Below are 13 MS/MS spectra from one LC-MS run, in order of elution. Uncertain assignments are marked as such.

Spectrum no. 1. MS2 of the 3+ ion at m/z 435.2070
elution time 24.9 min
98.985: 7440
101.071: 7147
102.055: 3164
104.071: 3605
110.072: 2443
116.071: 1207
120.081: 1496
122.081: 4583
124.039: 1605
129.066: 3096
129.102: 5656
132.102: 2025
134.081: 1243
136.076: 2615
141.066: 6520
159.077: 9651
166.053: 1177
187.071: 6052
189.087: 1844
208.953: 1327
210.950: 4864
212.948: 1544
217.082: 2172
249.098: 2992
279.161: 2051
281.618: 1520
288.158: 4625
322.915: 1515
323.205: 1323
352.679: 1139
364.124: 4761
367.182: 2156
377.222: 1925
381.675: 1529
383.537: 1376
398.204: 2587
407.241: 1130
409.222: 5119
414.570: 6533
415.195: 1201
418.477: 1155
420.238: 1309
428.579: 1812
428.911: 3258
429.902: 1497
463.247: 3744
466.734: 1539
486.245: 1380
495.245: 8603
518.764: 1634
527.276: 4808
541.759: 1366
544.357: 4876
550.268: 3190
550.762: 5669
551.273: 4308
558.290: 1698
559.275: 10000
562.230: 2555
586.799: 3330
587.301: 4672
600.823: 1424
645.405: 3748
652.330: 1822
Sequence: GEQGDIEPRRM(+15.99), firm, 99%
Modified residues: oxidation on M11
Monoisotopic mass: 1302.5986 Da
Matched intensity: 38%
Source protein: Ras GTPase-activating protein-binding protein 1 (G3BP1, Q13283)
Species: Homo sapiens
Precursor neutral mass: 1302.599 Da
Ion assignments: immonium Q 101.07; immonium E 102.06; a2+ 159.08; y1+ 166.05; b2+ 187.07; y4++ 288.16; y5++ 352.68; y6-CH4SO++ 377.22; y6++ 409.22; y8-CH4SO++ 463.25; y7++ 466.73; y8-H2O++ 486.25; y8++ 495.25; y9-CH4SO++ 527.28; y9-H2O++ 550.27; y9-NH3++ 550.76; y9++ 559.28
Probably mixed in: REEM(+15.99)VTGAKRL/3 at m/z 435.90, with y1+ 132.10; b3+ 415.20; y5+ 544.36; b4+ 562.23; y6+ 645.41

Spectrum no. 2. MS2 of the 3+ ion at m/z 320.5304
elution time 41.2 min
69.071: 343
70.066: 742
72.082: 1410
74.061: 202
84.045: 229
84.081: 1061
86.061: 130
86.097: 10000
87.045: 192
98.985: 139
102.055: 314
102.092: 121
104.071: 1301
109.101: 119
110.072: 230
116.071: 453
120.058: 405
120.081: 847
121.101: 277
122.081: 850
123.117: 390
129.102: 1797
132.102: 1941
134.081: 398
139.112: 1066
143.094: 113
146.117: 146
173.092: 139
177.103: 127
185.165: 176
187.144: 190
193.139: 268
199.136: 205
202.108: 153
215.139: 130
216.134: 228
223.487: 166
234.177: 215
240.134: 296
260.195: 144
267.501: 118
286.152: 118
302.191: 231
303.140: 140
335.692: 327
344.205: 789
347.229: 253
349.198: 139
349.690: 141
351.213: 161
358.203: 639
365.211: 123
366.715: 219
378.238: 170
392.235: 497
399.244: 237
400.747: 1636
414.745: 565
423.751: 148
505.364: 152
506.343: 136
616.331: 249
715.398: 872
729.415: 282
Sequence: KEITDKII, tentative, 45%
Precursor neutral mass: 958.569 Da
Ion assignments: immonium T 74.06; immonium E-H2O 84.05; immonium K-NH3 84.08; immonium L/I 86.10; immonium E 102.06; y1+ 132.10; y3++ 187.14; internal IT 215.14; b2-H2O+ 240.13; b6-H2O++ 349.20; b6-NH3++ 349.69; b6++ 358.20; b7++ 414.75; b6+ 715.40

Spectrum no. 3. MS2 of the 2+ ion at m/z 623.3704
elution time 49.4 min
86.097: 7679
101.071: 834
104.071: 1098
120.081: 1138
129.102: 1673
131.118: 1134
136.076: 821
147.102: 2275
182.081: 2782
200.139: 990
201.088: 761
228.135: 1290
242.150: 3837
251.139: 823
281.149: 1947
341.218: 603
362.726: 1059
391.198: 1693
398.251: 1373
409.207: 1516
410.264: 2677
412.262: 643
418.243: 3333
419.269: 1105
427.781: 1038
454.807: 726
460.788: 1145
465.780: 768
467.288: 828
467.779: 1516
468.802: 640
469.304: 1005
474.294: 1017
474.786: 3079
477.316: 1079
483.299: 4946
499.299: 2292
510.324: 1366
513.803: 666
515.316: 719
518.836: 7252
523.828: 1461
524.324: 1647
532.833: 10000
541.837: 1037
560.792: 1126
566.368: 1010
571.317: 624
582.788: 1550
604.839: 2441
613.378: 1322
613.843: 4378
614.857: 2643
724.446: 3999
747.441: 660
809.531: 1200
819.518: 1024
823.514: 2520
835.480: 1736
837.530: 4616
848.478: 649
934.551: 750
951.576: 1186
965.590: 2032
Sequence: IQRTPKIQVY, firm, 98%
Modified residues: none
Monoisotopic mass: 1244.7241 Da
Matched intensity: 59%
Source protein: Beta-2-microglobulin (B2M, P61769)
Species: Homo sapiens
Precursor neutral mass: 1244.726 Da
Ion assignments: immonium L/I 86.10; immonium Q 101.07; immonium Y 136.08; y1+ 182.08; internal QV-CO 200.14; internal QV 228.14; b2+ 242.15; y2+ 281.15; internal IQV 341.22; b6++ 362.73; y3-H2O+ 391.20; b3+ 398.25; y3+ 409.21; b7-H2O++ 410.26; b7++ 419.27; b8-H2O++ 474.29; b8-NH3++ 474.79; b8++ 483.30; b4+ 499.30; b9-H2O++ 523.83; b9-NH3++ 524.32; b9++ 532.83; internal PKIQV 566.37; precursor-NH3++ 614.86; b6+ 724.45; y6+ 747.44; a7+ 809.53; b7-H2O+ 819.52; b7+ 837.53; b8+ 965.59

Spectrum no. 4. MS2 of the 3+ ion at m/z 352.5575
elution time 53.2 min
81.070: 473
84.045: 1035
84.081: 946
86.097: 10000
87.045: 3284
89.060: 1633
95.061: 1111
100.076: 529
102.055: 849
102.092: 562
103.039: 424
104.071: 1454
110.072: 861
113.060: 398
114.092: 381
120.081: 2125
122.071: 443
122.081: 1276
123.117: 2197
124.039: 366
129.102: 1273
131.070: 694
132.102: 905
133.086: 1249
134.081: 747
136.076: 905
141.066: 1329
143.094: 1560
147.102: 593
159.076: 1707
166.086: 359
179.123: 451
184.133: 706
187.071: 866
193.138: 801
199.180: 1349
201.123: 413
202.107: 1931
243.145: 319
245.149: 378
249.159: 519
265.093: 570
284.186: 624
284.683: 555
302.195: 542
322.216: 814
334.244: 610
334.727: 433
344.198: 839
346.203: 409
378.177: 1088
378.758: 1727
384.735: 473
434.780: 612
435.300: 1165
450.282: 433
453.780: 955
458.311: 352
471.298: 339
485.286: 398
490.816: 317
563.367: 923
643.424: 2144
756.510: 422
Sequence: GEIIGKRGII, good, 95%
Modified residues: none
Monoisotopic mass: 1054.6499 Da
Matched intensity: 37%
Source protein: ATP synthase F(0) complex subunit g, mitochondrial (ATP5MG, O75964)
Species: Homo sapiens
Precursor neutral mass: 1054.651 Da
Ion assignments: immonium E-H2O 84.05; immonium K-NH3 84.08; immonium L/I 86.10; immonium E 102.06; y1-H2O+ 114.09; y1+ 132.10; a2+ 159.08; b2+ 187.07; y6++ 322.22; y7++ 378.76; y8++ 435.30; b9-H2O++ 453.78; y4+ 458.31; y9-H2O++ 490.82; y6+ 643.42; y7+ 756.51

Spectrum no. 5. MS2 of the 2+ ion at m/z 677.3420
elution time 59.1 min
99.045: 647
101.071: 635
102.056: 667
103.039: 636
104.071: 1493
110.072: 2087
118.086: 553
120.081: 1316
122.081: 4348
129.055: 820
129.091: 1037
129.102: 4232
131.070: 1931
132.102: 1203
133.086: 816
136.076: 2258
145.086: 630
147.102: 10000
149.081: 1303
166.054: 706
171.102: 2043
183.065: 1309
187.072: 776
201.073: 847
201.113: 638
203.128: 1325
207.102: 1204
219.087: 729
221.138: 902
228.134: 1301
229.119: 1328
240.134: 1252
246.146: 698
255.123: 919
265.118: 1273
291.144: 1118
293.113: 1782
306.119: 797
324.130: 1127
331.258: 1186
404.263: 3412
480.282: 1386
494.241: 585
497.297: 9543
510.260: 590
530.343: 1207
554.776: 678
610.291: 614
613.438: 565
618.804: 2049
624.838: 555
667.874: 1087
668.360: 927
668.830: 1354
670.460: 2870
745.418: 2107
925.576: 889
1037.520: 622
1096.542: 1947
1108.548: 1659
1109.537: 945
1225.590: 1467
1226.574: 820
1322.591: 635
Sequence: KEFEDRGFVQV, good, 90%
Modified residues: none
Monoisotopic mass: 1352.6725 Da
Matched intensity: 18%
Source protein: Arginine--tRNA ligase, cytoplasmic (RARS1, P54136)
Species: Homo sapiens
Precursor neutral mass: 1352.669 Da
Ion assignments: immonium Q 101.07; immonium E 102.06; y1+ 118.09; immonium F 120.08; y2-H2O+ 228.13; y2-NH3+ 229.12; b2-H2O+ 240.13; y2+ 246.15; b9++ 554.78; b10-NH3++ 610.29; b10++ 618.80; precursor-NH3++ 668.83; y9+ 1096.54; b9+ 1108.55; y10+ 1225.59

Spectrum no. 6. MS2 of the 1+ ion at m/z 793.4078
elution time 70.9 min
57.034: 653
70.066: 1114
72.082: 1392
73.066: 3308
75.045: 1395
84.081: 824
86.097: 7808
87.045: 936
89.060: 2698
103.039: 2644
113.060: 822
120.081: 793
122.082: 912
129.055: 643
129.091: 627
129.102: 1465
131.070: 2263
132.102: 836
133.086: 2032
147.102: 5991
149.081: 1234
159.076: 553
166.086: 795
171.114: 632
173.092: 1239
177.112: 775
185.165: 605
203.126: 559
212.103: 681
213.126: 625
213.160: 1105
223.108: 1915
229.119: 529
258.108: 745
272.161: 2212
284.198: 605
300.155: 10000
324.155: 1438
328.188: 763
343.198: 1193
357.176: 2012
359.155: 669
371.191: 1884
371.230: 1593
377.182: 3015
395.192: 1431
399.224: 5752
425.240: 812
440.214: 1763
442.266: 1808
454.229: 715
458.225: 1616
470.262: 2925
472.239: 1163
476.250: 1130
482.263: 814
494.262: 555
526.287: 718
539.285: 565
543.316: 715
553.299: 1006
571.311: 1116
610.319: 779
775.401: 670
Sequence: ADIVATGF, good, 95%
Modified residues: none
Monoisotopic mass: 792.4018 Da
Matched intensity: 53%
Precursor neutral mass: 792.401 Da
Ion assignments: immonium V 72.08; immonium L/I 86.10; immonium F 120.08; a2+ 159.08; y1+ 166.09; internal VA 171.11; internal AT 173.09; internal IV-CO 185.17; internal IV 213.16; y2+ 223.11; internal DI 229.12; a3+ 272.16; internal IVA 284.20; b3+ 300.16; y3+ 324.16; internal DIV 328.19; a4+ 371.23; y4-H2O+ 377.18; y4+ 395.19; b4+ 399.22; a5+ 442.27; b5+ 470.26; y5-H2O+ 476.25; y5+ 494.26; a6+ 543.32; b6-H2O+ 553.30; b6+ 571.31; b7-H2O+ 610.32; precursor-H2O+ 775.40

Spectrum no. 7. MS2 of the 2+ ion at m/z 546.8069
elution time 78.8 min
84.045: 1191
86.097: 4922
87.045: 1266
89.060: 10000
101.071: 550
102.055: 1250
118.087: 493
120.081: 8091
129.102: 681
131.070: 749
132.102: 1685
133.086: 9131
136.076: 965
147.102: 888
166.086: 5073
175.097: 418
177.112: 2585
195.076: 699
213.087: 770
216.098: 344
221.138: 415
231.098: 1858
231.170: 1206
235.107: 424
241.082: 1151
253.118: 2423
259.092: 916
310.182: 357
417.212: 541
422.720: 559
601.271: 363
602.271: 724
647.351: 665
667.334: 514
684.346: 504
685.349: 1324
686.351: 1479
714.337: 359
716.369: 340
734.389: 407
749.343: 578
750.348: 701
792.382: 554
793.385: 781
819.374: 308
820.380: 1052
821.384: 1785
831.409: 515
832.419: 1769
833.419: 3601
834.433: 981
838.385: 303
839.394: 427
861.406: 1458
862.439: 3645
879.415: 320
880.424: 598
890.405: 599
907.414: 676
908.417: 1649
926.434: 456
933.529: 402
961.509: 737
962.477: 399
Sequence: TERFLSQVL, good, 85%
Modified residues: none
Monoisotopic mass: 1091.5975 Da
Matched intensity: 30%
Source protein: V-type proton ATPase 116 kDa subunit a 3 (TCIRG1, Q13488)
Species: Homo sapiens
Precursor neutral mass: 1091.599 Da
Ion assignments: immonium E-H2O 84.05; immonium L/I 86.10; immonium Q 101.07; immonium E 102.06; immonium F 120.08; y1+ 132.10; b2-H2O+ 213.09; b2+ 231.10; y2+ 231.17; b7-H2O++ 422.72; b5+ 647.35; b6-H2O+ 716.37; b6+ 734.39; b7+ 862.44; b8+ 961.51

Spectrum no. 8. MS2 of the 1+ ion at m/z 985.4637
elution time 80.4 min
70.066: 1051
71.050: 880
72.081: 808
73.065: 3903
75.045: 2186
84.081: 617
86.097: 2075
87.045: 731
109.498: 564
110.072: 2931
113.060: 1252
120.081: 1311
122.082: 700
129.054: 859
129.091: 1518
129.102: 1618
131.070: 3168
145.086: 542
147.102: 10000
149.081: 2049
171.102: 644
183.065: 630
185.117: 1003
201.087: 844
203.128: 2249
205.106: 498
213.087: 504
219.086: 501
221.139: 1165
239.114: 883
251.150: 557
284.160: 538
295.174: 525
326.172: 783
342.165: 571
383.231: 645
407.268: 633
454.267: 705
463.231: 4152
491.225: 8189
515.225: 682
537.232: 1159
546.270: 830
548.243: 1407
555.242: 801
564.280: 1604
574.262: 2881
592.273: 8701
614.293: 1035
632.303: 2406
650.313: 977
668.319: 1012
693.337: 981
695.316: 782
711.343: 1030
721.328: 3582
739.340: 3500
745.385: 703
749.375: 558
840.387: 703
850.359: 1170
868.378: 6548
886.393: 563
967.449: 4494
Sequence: (-17.03)-QELHTFEV, good, 95%
Modified residues: cyclisation to pyroglutamate on the N-terminus
Monoisotopic mass: 984.4553 Da
Matched intensity: 53%
Source protein: Ubiquitin-like FUBI-ribosomal protein eS30 fusion protein (FAU, P62861)
Species: Homo sapiens
Precursor neutral mass: 984.456 Da
Ion assignments: immonium V 72.08; immonium L/I 86.10; immonium H 110.07; immonium F 120.08; a2+ 213.09; internal HT 239.11; internal LH 251.15; a3+ 326.17; a4+ 463.23; b4+ 491.23; internal HTFE 515.23; a5+ 564.28; b5-H2O+ 574.26; b5+ 592.27; y5-H2O+ 614.29; y5+ 632.30; a6+ 711.34; b6-H2O+ 721.33; b6+ 739.34; y6+ 745.39; a7+ 840.39; b7+ 868.38; precursor-H2O+ 967.45

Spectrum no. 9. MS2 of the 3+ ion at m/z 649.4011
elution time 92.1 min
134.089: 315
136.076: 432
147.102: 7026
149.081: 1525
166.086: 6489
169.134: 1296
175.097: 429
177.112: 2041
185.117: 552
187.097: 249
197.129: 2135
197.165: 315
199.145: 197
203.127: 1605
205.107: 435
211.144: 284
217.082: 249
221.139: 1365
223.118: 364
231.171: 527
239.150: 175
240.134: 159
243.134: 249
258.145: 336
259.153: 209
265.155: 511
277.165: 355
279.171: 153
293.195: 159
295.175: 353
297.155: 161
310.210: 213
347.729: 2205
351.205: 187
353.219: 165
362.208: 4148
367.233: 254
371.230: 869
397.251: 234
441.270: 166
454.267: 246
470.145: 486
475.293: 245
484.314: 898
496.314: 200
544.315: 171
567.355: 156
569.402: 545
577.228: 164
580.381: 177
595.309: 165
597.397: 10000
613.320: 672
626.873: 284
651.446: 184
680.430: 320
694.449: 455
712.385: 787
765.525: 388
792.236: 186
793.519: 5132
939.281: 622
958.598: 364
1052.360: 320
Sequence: unidentified
Precursor neutral mass: 1945.181 Da

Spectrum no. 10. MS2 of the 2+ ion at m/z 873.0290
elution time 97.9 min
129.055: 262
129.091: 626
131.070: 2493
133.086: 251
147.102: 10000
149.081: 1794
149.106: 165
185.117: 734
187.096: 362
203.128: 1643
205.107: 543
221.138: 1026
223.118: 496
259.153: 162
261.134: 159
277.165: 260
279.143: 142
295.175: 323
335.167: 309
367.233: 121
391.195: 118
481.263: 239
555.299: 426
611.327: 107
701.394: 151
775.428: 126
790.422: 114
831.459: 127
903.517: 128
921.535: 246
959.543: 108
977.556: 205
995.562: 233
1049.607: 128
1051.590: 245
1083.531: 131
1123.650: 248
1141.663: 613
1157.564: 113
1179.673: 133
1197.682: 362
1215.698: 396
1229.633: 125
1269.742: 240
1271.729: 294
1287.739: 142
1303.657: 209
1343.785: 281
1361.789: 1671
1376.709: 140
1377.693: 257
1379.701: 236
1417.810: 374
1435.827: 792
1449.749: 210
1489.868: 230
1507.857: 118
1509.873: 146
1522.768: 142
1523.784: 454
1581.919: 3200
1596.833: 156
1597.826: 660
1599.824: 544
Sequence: no reliable match
Precursor neutral mass: 1744.043 Da

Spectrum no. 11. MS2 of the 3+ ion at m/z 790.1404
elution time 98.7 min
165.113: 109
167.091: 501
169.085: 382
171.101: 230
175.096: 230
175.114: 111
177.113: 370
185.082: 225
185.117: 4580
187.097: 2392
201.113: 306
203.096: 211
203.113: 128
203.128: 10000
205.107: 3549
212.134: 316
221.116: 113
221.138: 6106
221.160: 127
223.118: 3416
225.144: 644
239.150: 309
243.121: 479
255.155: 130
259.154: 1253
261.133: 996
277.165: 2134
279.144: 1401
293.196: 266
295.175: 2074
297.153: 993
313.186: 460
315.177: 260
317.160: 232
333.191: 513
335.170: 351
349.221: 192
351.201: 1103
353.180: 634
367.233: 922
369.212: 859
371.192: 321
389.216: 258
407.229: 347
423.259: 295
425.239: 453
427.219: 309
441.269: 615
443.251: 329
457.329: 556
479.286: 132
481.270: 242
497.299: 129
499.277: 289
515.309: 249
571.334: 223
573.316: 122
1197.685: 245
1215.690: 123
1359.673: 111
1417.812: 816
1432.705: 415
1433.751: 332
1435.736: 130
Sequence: none found
Precursor neutral mass: 2367.399 Da

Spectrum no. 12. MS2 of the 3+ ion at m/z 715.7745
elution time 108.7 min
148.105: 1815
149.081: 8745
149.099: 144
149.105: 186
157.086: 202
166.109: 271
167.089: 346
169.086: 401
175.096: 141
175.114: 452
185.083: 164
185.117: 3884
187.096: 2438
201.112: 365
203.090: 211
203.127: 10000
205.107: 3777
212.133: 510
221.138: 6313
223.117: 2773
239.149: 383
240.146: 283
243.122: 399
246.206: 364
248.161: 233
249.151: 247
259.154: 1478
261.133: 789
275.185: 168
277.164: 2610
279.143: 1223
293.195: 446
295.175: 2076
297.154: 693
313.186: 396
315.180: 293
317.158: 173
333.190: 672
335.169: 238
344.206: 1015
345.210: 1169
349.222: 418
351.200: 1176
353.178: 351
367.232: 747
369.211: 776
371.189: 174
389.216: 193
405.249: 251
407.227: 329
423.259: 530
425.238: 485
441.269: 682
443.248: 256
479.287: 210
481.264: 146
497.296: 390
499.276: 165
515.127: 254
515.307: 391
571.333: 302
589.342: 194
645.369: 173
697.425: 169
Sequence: none found
Precursor neutral mass: 2144.302 Da

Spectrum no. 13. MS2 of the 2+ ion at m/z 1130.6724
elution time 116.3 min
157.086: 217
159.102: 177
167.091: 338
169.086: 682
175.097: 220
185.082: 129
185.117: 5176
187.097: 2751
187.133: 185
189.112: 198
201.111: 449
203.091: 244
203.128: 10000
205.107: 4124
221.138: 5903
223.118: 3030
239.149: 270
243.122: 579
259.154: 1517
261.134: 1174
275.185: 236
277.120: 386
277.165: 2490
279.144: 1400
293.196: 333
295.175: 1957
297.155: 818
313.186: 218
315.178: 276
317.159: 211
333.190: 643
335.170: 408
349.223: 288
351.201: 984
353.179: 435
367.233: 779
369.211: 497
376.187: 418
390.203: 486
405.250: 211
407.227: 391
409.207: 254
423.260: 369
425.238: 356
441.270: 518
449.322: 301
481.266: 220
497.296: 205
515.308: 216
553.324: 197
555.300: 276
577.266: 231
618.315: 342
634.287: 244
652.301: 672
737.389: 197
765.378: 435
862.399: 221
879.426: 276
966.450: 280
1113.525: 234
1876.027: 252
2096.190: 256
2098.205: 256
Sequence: none found
Precursor neutral mass: 2259.330 Da

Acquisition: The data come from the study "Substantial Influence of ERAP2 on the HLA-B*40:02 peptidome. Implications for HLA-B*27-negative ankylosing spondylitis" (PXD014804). Organism: Homo sapiens. Conditions of this sample: strain: HMy2.C1R transfected with HLA-B*40:02; material: B lymphoblastoid cells; extract: HLA class I-bound peptides (W6/32 immunoaffinity, acid elution). The spectra come from peptides that were not subjected to protease digestion. Run on Q Exactive, fragmented with HCD.